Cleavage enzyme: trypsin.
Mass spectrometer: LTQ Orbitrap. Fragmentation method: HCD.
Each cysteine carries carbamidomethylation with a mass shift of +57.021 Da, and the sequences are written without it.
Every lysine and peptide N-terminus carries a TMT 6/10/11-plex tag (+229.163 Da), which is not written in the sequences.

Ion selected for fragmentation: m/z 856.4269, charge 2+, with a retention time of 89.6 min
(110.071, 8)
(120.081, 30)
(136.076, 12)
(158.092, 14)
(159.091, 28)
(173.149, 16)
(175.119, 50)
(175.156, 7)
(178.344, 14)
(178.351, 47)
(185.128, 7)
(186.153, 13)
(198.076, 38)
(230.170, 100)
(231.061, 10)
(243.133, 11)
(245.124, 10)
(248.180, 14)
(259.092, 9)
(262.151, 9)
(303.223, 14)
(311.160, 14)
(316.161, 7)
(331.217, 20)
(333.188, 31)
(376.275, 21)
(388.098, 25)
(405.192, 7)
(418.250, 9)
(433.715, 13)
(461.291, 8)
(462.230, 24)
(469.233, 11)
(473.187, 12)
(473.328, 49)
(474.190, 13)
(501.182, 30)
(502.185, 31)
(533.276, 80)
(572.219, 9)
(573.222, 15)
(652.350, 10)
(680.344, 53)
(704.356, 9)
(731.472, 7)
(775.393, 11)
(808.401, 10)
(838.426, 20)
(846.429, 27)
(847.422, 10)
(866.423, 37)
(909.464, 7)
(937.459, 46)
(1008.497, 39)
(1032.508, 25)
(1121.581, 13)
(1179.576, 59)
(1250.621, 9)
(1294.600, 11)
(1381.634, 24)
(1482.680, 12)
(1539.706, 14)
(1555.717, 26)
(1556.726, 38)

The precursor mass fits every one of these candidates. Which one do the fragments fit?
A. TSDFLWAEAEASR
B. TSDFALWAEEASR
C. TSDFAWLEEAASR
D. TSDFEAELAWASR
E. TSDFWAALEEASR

Answer: E
The b and y ions that match come to 13 for A, 14 for B, 13 for C, 11 for D and 20 for E.

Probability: 0.99
Annotated peaks: immonium F (120.081), y1-NH3 (158.092), immonium W (159.091), y1 (175.119), internal AL (185.128), intact tag (230.170), internal LE (243.133), y2-NH3 (245.124), internal EE (259.092), y2 (262.151), a1 (303.223), y3-NH3 (316.161), b1 (331.217), y3 (333.188), internal FWA (405.192), b2 (418.250), y4 (462.230), b3 (533.276), a4 (652.350), b4 (680.344), y6 (704.356), y7 (775.393), a5 (838.426), y8 (846.429), precursor-H2O^2 (847.422), b5 (866.423), a6 (909.464), b6 (937.459), b7 (1008.497), y9 (1032.508), b8 (1121.581), y10 (1179.576), b9 (1250.621), y11 (1294.600), y12 (1381.634)